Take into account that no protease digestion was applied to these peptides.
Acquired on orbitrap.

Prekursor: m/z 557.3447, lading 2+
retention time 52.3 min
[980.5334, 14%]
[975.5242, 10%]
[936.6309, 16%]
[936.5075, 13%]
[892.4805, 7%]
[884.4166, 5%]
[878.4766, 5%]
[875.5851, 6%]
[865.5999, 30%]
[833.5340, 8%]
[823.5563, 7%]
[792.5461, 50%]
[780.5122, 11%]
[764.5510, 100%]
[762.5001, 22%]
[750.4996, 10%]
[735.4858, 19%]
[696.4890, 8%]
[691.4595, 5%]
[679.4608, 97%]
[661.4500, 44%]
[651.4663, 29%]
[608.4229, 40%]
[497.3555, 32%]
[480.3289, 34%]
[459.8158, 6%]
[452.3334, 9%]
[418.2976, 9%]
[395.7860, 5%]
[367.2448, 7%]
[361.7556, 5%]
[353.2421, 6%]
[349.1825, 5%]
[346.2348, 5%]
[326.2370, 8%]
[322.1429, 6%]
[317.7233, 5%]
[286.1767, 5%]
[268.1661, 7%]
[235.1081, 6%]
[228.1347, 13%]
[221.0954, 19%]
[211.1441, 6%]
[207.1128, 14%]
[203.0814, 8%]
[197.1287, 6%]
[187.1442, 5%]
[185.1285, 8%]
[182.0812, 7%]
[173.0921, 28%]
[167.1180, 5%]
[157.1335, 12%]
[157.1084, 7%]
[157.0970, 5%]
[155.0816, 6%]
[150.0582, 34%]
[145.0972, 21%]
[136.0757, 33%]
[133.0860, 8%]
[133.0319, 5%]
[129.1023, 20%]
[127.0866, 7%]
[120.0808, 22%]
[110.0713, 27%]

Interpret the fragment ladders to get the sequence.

Precursor m/z 557.3447 at 2+ works out to 1112.675 Da neutral mass.

y ions read from the C-terminal end; the starting point is water plus a proton (19.018):
y1 150.0582: +131.0404 = M
y2 221.0954: +71.0372 = A
y3 322.1429: +101.0475 = T
The gap from the last y ion to the whole peptide (MH+) is 791.54, which corresponds to a gap of unknown composition

The b series goes from the N-terminus, and its starting value is a proton (1.007):
b? 367.2448: +366.2375 = a gap of unknown composition
b? 480.3289: +113.0841 = L/I
b? 608.4229: +128.0940 = K
b? 679.4608: +71.0379 = A
b? 792.5461: +113.0853 = L/I
Difference between MH+ less water and the last b ion: 303.13 = tentatively M(+15.99) + R, order unknown

That gives <gap 366.2375>LKALTAM; these steps do not settle the rest. Mass does not tell L from I, so L stands for either.

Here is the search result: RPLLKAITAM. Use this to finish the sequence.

RPL weighs 366.238, for the gap of 366.2375.
Calculated mass 1112.674 Da; observed 1112.675 Da.

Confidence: 0.99
Ion assignments: 150.0582 [y1], 221.0954 [y2], 268.1661 [int AIT-H2O], 286.1767 [int AIT], 322.1429 [y3], 367.2448 [b3], 452.3334 [a4], 480.3289 [b4], 608.4229 [b5], 651.4663 [a6], 661.4500 [b6-H2O], 679.4608 [b6], 764.5510 [a7], 792.5461 [b7], 875.5851 [b8-H2O]